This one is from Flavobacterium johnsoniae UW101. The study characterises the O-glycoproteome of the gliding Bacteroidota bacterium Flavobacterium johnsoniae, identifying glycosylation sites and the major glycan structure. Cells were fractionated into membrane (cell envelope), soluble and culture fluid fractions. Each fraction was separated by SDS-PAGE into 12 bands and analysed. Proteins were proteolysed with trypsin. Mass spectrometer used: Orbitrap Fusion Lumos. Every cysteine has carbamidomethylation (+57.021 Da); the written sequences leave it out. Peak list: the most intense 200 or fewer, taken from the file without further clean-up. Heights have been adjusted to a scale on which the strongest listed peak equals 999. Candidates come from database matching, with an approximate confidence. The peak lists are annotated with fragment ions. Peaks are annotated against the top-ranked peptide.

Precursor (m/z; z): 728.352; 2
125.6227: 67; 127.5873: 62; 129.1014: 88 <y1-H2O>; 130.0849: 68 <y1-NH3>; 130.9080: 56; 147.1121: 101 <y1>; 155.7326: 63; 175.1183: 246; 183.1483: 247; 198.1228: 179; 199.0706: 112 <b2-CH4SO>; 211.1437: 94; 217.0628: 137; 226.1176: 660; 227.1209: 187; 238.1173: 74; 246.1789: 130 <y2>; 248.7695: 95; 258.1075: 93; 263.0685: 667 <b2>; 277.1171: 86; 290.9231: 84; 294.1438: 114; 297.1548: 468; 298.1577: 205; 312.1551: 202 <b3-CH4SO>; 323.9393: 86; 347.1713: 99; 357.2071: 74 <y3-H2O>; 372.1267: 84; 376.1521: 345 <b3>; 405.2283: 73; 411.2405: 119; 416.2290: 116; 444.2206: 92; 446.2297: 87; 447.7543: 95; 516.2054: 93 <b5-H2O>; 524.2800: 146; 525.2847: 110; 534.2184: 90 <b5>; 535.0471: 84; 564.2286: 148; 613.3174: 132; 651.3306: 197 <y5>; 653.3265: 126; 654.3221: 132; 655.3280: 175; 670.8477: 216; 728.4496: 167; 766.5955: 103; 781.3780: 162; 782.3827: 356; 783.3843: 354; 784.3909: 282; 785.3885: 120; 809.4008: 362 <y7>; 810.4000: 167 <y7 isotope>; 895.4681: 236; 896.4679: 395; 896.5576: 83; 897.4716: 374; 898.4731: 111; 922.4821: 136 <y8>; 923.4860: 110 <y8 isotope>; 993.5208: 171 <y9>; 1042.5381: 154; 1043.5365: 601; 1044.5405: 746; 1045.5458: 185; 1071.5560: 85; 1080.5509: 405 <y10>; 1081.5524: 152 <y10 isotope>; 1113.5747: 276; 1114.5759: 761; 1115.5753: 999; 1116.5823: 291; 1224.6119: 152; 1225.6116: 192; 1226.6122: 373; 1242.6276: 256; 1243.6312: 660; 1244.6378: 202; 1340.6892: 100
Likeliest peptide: M(ox)DLSAISAFEEVK [very strong, 99%]
Calculated monoisotopic mass: 1454.6963 Da
Intensity explained: 21%
Cleavages seen: 8 of 12
From protein: Na+/solute symporter (Fjoh_4818, A5FAF9)
Residues: 207-219
Organism: Flavobacterium johnsoniae
Order not shown by the fragments: M1-D2, S7-A8, F9-E11